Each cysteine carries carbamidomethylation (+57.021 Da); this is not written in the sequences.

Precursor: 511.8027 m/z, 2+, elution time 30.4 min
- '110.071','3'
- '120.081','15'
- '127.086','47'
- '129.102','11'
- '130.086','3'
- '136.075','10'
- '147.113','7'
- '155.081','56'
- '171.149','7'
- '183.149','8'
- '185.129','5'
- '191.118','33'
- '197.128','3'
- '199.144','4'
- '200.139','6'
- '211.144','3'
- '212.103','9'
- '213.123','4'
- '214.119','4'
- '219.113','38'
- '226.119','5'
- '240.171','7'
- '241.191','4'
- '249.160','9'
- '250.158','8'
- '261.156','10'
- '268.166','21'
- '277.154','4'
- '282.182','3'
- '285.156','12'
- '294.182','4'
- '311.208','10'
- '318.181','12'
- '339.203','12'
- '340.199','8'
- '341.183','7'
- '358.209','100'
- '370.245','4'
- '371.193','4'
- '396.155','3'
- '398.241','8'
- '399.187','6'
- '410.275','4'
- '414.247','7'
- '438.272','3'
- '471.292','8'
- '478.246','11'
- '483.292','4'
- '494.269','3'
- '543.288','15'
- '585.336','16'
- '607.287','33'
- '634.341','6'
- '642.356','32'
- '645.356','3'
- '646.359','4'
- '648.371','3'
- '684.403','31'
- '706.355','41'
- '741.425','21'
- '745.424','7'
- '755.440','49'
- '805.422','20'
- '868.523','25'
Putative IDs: {"GPLAVNIPNK": "firm"}
Mods: none; Molecular formula: C46H79N13O13; Calculated mass: 1021.5920 Da; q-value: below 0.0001; Protein: Ribosome biogenesis protein RLP7 (RLP7, P40693); Position in protein: 149-158; Organism: Saccharomyces cerevisiae; Neutral mass: 1021.591 Da; Order not shown by the fragments: none
Peak identities: 127.086 a2 | 129.102 y1-H2O | 130.086 y1-NH3 | 147.113 y1 | 155.081 b2 | 183.149 int PL-CO | 185.129 int LA | 211.144 int PL | 212.103 int PN | 214.119 int VN | 240.171 a3 | 261.156 y2 | 268.166 b3 | 282.182 int PLA | 285.156 int AVN | 311.208 a4 | 339.203 b4 | 340.199 y3-H2O | 341.183 y3-NH3 | 358.209 y3 | 398.241 int LAVN | 410.275 a5 | 438.272 b5 | 471.292 y4 | 483.292 y9(2+) | 585.336 y5 | 648.371 b7-NH3 | 684.403 y6 | 745.424 b8-NH3 | 755.440 y7 | 868.523 y8

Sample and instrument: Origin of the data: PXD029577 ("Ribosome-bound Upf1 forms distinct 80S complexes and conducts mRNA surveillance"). Organism: Saccharomyces cerevisiae. Experimental condition: method: Orbitrap Fusion Lumos, C-terminal FLAG tag dataset. The digestion used trypsin.